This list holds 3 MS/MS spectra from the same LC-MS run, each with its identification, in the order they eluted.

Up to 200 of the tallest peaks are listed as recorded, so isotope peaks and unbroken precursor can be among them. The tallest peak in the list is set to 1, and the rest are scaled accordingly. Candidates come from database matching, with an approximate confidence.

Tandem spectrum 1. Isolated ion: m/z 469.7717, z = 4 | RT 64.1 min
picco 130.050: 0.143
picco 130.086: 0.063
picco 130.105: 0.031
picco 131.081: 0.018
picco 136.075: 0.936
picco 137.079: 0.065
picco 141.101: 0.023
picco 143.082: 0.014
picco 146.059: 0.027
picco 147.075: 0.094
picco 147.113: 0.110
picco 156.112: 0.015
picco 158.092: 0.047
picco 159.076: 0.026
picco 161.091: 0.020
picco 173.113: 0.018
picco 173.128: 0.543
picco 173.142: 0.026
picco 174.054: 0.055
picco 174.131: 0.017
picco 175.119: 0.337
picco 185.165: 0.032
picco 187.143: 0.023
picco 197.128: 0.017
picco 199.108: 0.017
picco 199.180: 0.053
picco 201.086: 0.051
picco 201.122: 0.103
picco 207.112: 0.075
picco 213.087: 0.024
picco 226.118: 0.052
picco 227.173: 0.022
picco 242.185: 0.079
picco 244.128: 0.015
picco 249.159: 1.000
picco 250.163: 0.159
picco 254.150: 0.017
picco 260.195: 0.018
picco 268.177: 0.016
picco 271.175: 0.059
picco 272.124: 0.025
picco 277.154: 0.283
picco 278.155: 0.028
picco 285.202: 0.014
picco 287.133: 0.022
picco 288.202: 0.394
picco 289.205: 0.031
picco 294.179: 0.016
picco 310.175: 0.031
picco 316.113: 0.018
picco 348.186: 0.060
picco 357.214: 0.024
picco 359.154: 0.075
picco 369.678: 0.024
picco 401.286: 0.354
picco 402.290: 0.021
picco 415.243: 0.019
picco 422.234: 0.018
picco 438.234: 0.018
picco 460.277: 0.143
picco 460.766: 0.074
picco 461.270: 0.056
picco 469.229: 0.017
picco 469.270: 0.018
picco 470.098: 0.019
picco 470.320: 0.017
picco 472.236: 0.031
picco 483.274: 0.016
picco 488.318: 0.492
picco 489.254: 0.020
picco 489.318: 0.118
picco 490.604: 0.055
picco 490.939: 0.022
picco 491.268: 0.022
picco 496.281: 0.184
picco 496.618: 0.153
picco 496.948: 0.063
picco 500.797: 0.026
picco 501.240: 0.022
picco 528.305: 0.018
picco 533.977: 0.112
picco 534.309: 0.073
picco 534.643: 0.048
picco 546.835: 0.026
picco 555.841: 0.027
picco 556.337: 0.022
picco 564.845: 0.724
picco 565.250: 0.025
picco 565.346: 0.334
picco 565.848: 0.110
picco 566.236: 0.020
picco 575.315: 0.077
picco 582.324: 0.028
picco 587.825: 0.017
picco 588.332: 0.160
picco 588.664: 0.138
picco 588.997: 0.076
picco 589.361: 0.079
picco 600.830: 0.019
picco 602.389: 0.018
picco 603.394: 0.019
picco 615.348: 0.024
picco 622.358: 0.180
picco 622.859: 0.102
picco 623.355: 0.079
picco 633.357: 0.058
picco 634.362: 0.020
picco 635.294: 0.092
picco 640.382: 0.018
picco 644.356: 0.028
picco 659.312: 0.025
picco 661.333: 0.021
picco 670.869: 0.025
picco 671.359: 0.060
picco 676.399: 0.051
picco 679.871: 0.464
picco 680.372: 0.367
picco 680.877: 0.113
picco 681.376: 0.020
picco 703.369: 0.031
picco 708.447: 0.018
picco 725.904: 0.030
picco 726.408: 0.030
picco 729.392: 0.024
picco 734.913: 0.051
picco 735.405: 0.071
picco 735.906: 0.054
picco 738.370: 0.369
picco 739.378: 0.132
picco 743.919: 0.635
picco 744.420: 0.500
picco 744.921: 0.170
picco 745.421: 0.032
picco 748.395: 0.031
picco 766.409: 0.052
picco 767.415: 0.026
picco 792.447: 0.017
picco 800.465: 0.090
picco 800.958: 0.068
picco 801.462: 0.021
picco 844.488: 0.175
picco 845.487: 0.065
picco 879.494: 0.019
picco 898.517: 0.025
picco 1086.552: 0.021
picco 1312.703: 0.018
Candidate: IYIKDDKRPASTSLLR [99%]
Precursor error: -0.1 ppm; Bond coverage: 14 of 15; Precursor neutral mass: 1875.058 Da; Residues whose order the peaks leave open: P9-A10
Identified fragments:
m/z 131.081: int AS-CO
m/z 136.075: Imm-Y
m/z 137.079: Imm-Y isotope
m/z 158.092: y1-NH3
m/z 159.076: int AS
m/z 173.128: int SL-CO
m/z 174.131: int SL-CO isotope
m/z 175.119: y1
m/z 199.180: int LL-CO
m/z 201.122: int SL
m/z 227.173: int LL
m/z 242.185: int IK
m/z 244.128: int KD
m/z 249.159: a2
m/z 250.163: a2 isotope
m/z 271.175: y2-NH3
m/z 277.154: b2
m/z 278.155: b2 isotope
m/z 285.202: int KR
m/z 288.202: y2
m/z 289.205: y2 isotope
m/z 357.214: int IKD
m/z 359.154: int KDD
m/z 401.286: y3
m/z 402.290: y3 isotope
m/z 415.243: y11^3
m/z 472.236: int IKDD
m/z 488.318: y4
m/z 489.318: y4 isotope
m/z 496.281: y13^3
m/z 496.618: y13^3 isotope
m/z 496.948: y13^3 2nd isotope
m/z 500.797: y9^2
m/z 533.977: y14^3
m/z 534.309: y14^3 isotope
m/z 534.643: y14^3 2nd isotope
m/z 555.841: y10-H2O^2
m/z 564.845: y10^2
m/z 565.346: y10^2 isotope
m/z 565.848: y10^2 2nd isotope
m/z 588.332: y15^3
m/z 588.664: y15^3 isotope
m/z 588.997: y15^3 2nd isotope
m/z 589.361: y5
m/z 615.348: b5-H2O
m/z 622.358: y11^2
m/z 622.859: y11^2 isotope
m/z 633.357: b5
m/z 634.362: b5 isotope
m/z 644.356: b11^2
m/z 670.869: y12-H2O^2
m/z 671.359: y12-NH3^2
m/z 676.399: y6
m/z 679.871: y12^2
m/z 680.372: y12^2 isotope
m/z 680.877: y12^2 2nd isotope
m/z 681.376: y12^2 3rd isotope
m/z 729.392: b13-H2O^2
m/z 734.913: y13-H2O^2
m/z 735.405: y13-NH3^2
m/z 735.906: y13-NH3^2 isotope
m/z 743.919: y13^2
m/z 744.420: y13^2 isotope
m/z 744.921: y13^2 2nd isotope
m/z 745.421: y13^2 3rd isotope
m/z 800.465: y14^2
m/z 844.488: y8
m/z 845.487: y8 isotope

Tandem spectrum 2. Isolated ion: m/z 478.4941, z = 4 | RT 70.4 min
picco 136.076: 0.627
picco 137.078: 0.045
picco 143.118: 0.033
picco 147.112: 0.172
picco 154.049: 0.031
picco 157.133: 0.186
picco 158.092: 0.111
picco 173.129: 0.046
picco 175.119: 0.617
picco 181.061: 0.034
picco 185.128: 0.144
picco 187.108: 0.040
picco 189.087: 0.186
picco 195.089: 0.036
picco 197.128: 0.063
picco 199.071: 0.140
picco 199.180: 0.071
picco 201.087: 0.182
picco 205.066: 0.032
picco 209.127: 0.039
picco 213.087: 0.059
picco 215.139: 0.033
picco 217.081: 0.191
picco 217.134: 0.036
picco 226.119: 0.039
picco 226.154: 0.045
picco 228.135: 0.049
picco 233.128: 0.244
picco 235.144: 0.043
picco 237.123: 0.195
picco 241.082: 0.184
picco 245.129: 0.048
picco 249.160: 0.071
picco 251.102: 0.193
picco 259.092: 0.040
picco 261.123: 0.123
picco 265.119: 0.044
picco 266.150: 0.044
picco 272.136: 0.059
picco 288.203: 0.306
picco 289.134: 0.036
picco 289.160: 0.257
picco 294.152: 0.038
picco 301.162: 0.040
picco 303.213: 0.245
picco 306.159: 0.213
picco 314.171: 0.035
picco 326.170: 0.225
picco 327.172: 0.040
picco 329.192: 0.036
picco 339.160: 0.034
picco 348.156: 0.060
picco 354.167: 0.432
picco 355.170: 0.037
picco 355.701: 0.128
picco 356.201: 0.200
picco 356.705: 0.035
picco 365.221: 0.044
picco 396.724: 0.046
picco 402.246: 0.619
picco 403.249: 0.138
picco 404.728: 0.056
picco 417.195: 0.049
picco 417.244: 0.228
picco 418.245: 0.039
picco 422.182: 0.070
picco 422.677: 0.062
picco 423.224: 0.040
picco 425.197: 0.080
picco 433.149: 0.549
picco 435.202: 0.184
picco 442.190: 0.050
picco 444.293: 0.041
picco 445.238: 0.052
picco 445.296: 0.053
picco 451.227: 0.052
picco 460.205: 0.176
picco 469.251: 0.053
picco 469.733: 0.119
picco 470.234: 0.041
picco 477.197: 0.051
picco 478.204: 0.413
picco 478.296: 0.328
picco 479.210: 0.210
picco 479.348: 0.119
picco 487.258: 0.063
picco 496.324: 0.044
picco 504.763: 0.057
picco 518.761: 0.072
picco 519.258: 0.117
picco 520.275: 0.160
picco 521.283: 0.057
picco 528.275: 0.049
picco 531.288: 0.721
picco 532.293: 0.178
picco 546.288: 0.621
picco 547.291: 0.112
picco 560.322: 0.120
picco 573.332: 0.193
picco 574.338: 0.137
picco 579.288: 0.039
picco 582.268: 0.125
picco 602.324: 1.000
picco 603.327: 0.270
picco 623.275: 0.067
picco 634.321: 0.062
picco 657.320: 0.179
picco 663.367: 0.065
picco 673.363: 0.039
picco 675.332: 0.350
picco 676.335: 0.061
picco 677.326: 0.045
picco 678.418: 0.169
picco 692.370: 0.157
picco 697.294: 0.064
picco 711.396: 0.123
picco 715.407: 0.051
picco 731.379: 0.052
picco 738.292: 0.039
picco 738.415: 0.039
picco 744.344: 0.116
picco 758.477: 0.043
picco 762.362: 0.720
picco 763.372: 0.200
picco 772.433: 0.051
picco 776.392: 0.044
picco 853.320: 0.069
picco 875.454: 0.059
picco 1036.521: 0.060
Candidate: KKGM[Oxidation]VPYSEISEEEIR [99%]
Precursor error: +0.9 ppm; Bond coverage: 9 of 15; Precursor neutral mass: 1909.947 Da; Residues whose order the peaks leave open: K1-V5, Y7-E9
Identified fragments:
m/z 136.076: Imm-Y
m/z 137.078: Imm-Y isotope
m/z 158.092: y1-NH3
m/z 175.119: y1
m/z 209.127: y3^2
m/z 288.203: y2
m/z 329.192: b6^2
m/z 348.156: int PYS
m/z 417.195: int SEIS
m/z 417.244: y3
m/z 418.245: y3 isotope
m/z 445.238: b8-H2O^2
m/z 477.197: int PYSE
m/z 496.324: b5-CH4SO
m/z 518.761: b9^2
m/z 528.275: y4-H2O
m/z 546.288: y4
m/z 547.291: y4 isotope
m/z 560.322: b5
m/z 657.320: y5-H2O
m/z 675.332: y5
m/z 676.335: y5 isotope
m/z 762.362: y6
m/z 763.372: y6 isotope
m/z 875.454: y7
m/z 1036.521: b9

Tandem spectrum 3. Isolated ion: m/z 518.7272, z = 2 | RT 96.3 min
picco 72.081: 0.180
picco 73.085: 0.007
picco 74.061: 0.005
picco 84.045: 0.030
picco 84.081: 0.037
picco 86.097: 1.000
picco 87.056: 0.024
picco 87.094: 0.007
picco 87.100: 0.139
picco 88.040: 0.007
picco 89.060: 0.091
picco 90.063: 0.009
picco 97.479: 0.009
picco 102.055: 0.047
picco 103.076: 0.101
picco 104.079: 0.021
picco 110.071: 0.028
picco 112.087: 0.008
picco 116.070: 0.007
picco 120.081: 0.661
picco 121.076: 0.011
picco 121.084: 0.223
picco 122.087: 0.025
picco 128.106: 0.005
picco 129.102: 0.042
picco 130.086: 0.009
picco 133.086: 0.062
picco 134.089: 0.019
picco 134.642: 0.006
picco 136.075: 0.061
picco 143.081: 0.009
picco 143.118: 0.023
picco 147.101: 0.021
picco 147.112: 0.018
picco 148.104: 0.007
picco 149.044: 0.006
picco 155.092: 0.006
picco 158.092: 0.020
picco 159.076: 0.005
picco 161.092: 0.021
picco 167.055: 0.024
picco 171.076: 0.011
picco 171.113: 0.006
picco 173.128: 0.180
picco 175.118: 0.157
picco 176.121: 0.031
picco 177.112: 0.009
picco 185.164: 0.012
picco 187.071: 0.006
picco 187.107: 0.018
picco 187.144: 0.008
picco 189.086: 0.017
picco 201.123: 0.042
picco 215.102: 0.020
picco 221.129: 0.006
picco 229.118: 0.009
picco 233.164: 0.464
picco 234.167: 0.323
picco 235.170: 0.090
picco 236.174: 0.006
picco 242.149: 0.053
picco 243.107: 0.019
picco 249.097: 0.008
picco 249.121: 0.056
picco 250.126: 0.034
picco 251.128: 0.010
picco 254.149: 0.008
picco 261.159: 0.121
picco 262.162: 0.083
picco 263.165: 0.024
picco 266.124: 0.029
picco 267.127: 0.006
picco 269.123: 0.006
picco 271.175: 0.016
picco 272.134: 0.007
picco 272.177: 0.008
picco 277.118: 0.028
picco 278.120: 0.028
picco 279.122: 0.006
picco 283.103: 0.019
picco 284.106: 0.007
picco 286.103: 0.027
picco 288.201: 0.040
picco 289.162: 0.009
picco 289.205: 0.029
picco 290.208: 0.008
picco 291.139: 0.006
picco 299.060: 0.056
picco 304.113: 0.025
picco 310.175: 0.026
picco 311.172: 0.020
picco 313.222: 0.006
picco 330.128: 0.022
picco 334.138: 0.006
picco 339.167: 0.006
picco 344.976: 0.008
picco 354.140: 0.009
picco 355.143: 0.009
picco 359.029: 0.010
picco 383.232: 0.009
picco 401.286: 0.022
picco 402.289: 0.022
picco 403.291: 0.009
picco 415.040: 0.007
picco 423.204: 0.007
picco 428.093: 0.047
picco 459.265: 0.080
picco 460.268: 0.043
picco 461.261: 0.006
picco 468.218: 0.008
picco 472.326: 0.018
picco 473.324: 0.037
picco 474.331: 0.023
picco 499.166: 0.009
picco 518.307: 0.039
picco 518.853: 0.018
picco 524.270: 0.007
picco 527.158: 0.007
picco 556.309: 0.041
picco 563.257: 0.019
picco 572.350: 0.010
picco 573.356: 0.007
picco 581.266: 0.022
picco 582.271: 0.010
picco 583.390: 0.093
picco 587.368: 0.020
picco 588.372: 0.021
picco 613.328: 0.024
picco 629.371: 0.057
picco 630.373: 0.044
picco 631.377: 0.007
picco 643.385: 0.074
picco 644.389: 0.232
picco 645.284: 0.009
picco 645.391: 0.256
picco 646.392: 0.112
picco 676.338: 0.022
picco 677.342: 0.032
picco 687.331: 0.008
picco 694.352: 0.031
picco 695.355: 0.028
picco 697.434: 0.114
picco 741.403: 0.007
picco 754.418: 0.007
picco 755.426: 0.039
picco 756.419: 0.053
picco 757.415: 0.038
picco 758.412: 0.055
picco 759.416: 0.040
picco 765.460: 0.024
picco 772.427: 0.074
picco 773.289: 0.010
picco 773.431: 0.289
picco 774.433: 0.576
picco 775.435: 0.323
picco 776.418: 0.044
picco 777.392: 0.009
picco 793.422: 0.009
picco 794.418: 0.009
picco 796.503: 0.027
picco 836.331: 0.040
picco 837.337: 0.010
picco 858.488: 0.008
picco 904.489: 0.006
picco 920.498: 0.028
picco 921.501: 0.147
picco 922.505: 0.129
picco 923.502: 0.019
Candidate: SLC[Methylthio]YDVYK [85%]
Precursor error: -0.7 ppm; Bond coverage: 5 of 7; Precursor neutral mass: 1035.440 Da; Residues whose order the peaks leave open: S1-L2, D5-V6
Identified fragments:
m/z 72.081: Imm-V
m/z 73.085: Imm-V isotope
m/z 84.081: Imm-K-NH3
m/z 86.097: Imm-L/I
m/z 87.100: Imm-L/I isotope
m/z 88.040: Imm-D
m/z 129.102: y1-H2O
m/z 130.086: y1-NH3
m/z 136.075: Imm-Y
m/z 147.112: y1
m/z 173.128: a2
m/z 201.123: b2
m/z 310.175: y2
m/z 428.093: int C[Methylthio]YD
m/z 524.270: y4
m/z 687.331: y5
m/z 836.331: y6
m/z 837.337: y6 isotope
Likely co-fragmented peptide: AGLVNPVLVR (2+), giving y1 175.118, b3 242.149, y5 583.390, y6 697.434, y7 796.503

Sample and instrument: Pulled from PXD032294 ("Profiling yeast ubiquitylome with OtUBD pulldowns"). The biological source of the sample is Saccharomyces cerevisiae. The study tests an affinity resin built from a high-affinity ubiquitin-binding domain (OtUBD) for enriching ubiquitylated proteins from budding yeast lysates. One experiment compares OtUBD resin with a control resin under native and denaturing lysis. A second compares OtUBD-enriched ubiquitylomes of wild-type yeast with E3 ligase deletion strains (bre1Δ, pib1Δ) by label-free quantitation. Yeast grown in YPD to mid-log phase and lysed by cryogrinding with NEM. Lysate was native or urea-denatured, then pulled down with OtUBD or control resin and eluted with glycine pH 2.5. Proteins were MMTS-alkylated, trypsin-digested and analysed by LC-MS/MS on a Q Exactive. Sample details: material: whole cell lysate, affinity pulldown eluate; medium: YPD; time: mid-exponential phase. Proteins were cut into peptides with trypsin. The peptides were measured on Q Exactive.